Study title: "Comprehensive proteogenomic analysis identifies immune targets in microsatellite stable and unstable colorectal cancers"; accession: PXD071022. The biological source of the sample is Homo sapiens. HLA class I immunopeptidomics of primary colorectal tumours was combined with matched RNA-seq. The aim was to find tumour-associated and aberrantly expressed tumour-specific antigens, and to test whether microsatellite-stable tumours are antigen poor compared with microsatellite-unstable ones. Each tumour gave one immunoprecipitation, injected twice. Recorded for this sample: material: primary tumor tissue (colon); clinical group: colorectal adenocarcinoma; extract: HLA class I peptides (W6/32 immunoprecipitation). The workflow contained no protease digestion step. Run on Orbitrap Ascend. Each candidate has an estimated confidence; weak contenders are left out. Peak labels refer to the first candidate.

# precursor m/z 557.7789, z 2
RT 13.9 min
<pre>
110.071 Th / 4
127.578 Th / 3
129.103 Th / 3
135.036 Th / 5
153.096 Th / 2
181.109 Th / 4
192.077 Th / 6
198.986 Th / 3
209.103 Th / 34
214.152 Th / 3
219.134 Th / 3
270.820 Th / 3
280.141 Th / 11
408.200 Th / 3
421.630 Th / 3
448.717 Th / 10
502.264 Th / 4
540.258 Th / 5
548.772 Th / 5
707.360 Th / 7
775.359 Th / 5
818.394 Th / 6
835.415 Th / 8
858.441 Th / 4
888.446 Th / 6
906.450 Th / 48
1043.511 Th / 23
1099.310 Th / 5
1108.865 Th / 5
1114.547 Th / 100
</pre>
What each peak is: 1114.547 is precursor | 906.450 is y9 | 209.103 is b2 | 1043.511 is y10 | 280.141 is b3 | 448.717 is b9²⁺ | 835.415 is y8 | 707.360 is y7 | 888.446 is y9-H2O | 818.394 is y8-NH3 | 548.772 is precursor-H2O²⁺ | 181.109 is a2 | 110.071 is Imm-H | 408.200 is b4 | 219.134 is y2
Possible identities:
#1 AHAQSSKADSL, 99%
PTMs: none
Formula: C45H75N15O18
Calculated monoisotopic mass: 1113.5415 Da
Precursor mass error: +1.6 ppm
Matched intensity: 82%
Cleavages seen: 5 of 10
Measured neutral mass: 1113.543 Da
Order not fixed by the main ion series: S5-D9, S10-L11